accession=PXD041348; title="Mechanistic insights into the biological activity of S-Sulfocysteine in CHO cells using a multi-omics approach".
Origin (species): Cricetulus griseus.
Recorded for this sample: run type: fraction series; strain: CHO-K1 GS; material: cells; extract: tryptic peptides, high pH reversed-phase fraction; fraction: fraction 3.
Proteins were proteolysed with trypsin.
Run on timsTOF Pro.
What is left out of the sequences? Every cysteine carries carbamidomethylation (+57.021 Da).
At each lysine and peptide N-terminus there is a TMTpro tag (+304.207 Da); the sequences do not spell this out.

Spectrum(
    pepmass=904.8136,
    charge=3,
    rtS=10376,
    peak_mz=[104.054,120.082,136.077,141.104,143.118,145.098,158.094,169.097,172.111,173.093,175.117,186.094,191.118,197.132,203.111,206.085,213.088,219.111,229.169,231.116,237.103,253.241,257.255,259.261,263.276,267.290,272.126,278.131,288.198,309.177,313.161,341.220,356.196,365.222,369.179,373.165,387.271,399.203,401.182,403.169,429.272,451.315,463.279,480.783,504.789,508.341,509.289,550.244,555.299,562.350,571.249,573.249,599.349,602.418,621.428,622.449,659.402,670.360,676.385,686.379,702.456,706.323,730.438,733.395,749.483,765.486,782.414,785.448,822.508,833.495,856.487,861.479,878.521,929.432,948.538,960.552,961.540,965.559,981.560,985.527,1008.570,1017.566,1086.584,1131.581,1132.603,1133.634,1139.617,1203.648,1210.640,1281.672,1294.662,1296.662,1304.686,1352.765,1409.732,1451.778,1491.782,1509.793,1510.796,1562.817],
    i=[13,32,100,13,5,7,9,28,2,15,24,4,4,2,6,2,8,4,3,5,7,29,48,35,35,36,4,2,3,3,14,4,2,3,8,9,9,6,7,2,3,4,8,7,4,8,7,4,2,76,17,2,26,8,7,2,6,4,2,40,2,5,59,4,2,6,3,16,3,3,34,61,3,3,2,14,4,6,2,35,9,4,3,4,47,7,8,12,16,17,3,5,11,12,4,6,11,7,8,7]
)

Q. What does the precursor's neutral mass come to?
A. (m/z − 1.00728) × 3 = 2711.419 Da.

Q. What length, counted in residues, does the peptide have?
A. Length: 23 residues.

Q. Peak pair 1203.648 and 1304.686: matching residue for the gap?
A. The spacing of 101.038 matches threonine (T), whose residue mass is 101.048.

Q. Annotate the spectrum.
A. immonium Y 136.077 | b3 562.350 | b6 861.479 | b5 730.438 | b9 1132.603 | y6 686.379 | y9 985.527 | y8 856.487 | immonium F 120.082 | PA internal 169.097 | y5 599.349 | y1 175.117 | PAMVGD internal 571.249 | y7 785.448 | TA internal 173.093 | b7 960.552 | immonium M 104.054 | y11 1203.648 | y12 1304.686 | b12-H2O 1491.782 | y1-NH3 158.094 | y3 387.271 | b2 463.279 | PD internal 213.088 | b12 iso1 1510.796 | TA-CO internal 145.098 | b13-H2O 1562.817 | b12 1509.793 | VPAM internal 399.203 | b4 659.402 | MV internal 231.116 | b8 1017.566 | AF internal 219.111 | AF-CO internal 191.118 | y2 288.198 | y14-NH3++ 782.414

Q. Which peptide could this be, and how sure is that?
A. SAVPAMVGDYITAFEAVSPDVLR, 99%

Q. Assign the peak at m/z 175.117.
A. m/z: 175.117 | Ion: y1 | Description: the last residue (R), charge 1+